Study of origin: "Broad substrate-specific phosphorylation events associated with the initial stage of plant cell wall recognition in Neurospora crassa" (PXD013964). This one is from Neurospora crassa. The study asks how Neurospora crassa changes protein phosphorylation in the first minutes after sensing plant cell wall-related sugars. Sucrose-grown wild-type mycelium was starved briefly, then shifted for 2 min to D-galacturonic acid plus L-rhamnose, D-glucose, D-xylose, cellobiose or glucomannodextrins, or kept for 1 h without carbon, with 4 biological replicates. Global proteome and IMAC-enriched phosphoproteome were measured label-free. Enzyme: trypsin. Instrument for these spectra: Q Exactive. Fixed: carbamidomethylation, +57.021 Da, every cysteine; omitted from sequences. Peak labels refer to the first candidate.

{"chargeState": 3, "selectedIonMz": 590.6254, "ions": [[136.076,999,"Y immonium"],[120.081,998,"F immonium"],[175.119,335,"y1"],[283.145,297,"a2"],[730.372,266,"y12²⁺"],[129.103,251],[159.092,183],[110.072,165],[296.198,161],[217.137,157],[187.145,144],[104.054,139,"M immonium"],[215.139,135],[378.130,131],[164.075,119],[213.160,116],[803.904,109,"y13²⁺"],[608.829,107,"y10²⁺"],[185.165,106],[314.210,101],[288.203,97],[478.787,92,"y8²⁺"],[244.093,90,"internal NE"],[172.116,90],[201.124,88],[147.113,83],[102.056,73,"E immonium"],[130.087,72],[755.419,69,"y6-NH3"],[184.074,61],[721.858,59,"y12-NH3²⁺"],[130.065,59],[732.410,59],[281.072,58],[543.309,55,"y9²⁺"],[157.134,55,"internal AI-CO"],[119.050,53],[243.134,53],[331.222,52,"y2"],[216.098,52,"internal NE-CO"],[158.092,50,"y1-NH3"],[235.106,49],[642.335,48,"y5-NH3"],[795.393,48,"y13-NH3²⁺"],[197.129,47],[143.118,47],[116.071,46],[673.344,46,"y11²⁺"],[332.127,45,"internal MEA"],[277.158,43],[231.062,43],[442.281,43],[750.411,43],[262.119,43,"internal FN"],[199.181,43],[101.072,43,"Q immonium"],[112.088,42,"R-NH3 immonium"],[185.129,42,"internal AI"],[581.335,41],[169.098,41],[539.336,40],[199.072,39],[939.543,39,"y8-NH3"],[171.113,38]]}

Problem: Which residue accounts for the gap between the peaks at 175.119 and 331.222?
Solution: The interval measures 156.103 and matches arginine (R), residue mass 156.101.

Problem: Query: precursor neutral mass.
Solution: 1768.854 Da = 3 × (m/z − 1.00728).

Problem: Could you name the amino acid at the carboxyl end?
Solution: Arginine, i.e. R.

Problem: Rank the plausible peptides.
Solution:
#1 YFNEMEAILQAERR (confidence 0.99)

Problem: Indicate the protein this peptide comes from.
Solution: RSC complex subunit (NCU08003, Q7SAN7), residues 600 to 613.

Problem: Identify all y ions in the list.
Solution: y1, y2, y8, y9, y10, y11, y12 and y13.